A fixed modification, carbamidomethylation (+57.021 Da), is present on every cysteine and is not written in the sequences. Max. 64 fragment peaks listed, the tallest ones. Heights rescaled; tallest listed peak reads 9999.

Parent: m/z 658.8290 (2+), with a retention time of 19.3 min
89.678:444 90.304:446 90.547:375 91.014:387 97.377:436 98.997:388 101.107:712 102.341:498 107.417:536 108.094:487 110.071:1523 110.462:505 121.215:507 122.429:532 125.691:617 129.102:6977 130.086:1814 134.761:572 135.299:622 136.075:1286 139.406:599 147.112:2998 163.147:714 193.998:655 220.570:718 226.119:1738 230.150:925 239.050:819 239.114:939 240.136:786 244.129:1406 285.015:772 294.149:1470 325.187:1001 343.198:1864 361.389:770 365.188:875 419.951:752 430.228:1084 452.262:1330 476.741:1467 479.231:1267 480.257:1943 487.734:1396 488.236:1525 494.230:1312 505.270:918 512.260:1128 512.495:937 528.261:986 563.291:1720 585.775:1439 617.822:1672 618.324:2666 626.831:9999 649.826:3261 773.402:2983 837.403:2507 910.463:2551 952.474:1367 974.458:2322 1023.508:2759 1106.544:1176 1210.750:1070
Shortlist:
1) KDVHTLEEAM[+15.9949]K (99%)
Modifications: oxidation on M10
Precursor mass error: -0.6 ppm
Matched intensity: 74%
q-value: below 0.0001
Observed mass: 1315.643 Da
Residues whose order the peaks leave open: K1-D2, T5-E7
Peak annotations: {"101.107": "a1", "110.071": "H immonium", "129.102": "y1-H2O", "130.086": "y1-NH3", "147.112": "y1", "226.119": "b2-H2O", "230.150": "y2-CH4SO", "239.114": "int(HT)", "244.129": "b2", "294.149": "y2", "325.187": "b3-H2O", "343.198": "b3", "365.188": "y3", "430.228": "y4-CH4SO", "452.262": "a4", "476.741": "b8++", "480.257": "b4", "487.734": "y8++", "488.236": "y8++ isotope", "494.230": "y4", "512.260": "b9++", "528.261": "y9-H2O++", "563.291": "b5-H2O", "585.775": "b10++", "626.831": "precursor-CH4SO++", "649.826": "precursor-H2O++", "773.402": "y7-CH4SO", "837.403": "y7", "910.463": "y8-CH4SO", "952.474": "b8", "974.458": "y8", "1023.508": "b9", "1106.544": "b10-CH4SO"}

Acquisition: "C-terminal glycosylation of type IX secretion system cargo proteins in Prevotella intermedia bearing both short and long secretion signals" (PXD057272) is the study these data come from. The material is from Prevotella intermedia ATCC 25611 = DSM 20706. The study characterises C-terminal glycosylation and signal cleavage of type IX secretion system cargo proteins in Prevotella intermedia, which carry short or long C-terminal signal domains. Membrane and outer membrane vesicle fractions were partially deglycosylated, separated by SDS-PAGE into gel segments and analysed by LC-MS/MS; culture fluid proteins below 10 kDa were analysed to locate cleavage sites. Recorded for this sample: strain: ATCC 25611; medium: brain-heart infusion and tryptic soy broth with hemin, vitamin K and cysteine; time: 24 h growth. Proteins were cut into peptides with trypsin. Measured on Orbitrap Fusion Lumos.